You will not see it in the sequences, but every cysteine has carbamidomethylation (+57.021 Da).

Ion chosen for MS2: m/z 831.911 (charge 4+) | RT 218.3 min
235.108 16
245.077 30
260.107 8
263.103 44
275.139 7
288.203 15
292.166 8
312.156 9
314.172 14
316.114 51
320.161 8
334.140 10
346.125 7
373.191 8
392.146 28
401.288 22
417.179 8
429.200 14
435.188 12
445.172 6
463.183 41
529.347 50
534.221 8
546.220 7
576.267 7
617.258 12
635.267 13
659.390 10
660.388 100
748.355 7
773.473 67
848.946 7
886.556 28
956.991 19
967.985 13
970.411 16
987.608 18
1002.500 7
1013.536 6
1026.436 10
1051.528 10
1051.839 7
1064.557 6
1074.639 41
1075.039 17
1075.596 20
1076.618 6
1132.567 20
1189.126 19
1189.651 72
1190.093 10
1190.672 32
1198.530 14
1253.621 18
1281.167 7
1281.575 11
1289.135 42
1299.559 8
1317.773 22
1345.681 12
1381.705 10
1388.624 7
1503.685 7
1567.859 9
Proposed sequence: TAFDEAIAELDTLSEESYKDSTLIMQLLR with a sodium ion in place of a proton (+21.982 Da); the site is not settled 90%
Protein match: 14-3-3 domain-containing protein (YWHAZ, A0ABI7YZZ8)
Neutral mass: 3323.615 Da
Fragment matches: 235.108 int(FD-CO), 245.077 int(DE), 260.107 int(MQ), 263.103 int(FD), 288.203 y2, 292.166 a3, 314.172 int(EAI), 316.114 int(DEA), 320.161 b3, 334.140 int(AFD), 346.125 int(SEE), 373.191 int(IMQ), 392.146 int(FDE), 401.288 y3, 417.179 b4-H2O, 429.200 int(DEAI), 435.188 b4, 463.183 int(AFDE), 529.347 y4, 546.220 b5-H2O, 617.258 b6-H2O, 635.267 b6, 659.390 y11(2+), 660.388 y5, 748.355 b7, 773.473 y6, 848.946 y14(2+), 886.556 y7, 956.991 y16(2+), 970.411 b9, 987.608 y8, 1002.500 y26(3+), 1013.536 y17(2+), 1051.528 y27(3+), 1074.639 y9, 1189.651 y10, 1198.530 b11, 1253.621 y21(2+), 1281.575 b12-H2O, 1289.135 y22(2+), 1299.559 b12, 1317.773 y11, 1345.681 y23(2+), 1567.859 y13

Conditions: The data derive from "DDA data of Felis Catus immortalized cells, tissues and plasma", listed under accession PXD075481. The sample was sourced from Felis catus. The sample: material: brain tissue; health: healthy. Protease for the digest: trypsin. For these measurements the instrument was Q Exactive HF and fragmentation was done by HCD.